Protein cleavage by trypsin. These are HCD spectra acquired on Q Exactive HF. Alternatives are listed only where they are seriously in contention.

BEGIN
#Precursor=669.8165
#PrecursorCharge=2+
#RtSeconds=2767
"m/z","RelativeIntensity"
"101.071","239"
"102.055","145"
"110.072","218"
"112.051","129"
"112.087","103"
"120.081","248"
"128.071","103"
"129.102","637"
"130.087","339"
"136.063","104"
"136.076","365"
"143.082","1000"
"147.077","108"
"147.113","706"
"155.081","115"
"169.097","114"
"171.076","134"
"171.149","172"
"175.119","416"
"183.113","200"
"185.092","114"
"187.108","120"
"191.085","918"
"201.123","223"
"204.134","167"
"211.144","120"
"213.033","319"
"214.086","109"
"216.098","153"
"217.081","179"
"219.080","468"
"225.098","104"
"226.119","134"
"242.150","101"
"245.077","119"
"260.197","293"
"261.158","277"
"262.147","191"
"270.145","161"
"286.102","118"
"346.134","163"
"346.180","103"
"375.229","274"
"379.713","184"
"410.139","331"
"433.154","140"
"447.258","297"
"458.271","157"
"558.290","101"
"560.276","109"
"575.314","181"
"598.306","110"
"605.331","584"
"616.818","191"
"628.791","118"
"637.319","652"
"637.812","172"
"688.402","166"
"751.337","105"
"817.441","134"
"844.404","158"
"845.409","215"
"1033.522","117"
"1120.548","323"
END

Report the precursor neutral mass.
1337.618 Da, obtained as 2 × (m/z − 1.00728).

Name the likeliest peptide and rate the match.
1) SMSSEEIQSVNK: near certain, 99%

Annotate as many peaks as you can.
imm Q at 101.071; imm E at 102.055; y1-H2O at 129.102; y1-NH3 at 130.087; y1 at 147.113; a2 at 191.085; b2 at 219.080; y2 at 261.158; internal-SSEE at 433.154; y4 at 447.258; y5-NH3 at 558.290; y5 at 575.314; y6 at 688.402; y7 at 817.441; y9 at 1033.522; y10 at 1120.548

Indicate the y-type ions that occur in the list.
y1, y2, y4, y5, y6, y7, y9 and y10.

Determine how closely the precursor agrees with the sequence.
Taking 669.8139 as the calculated m/z, the error equals +3.8 ppm.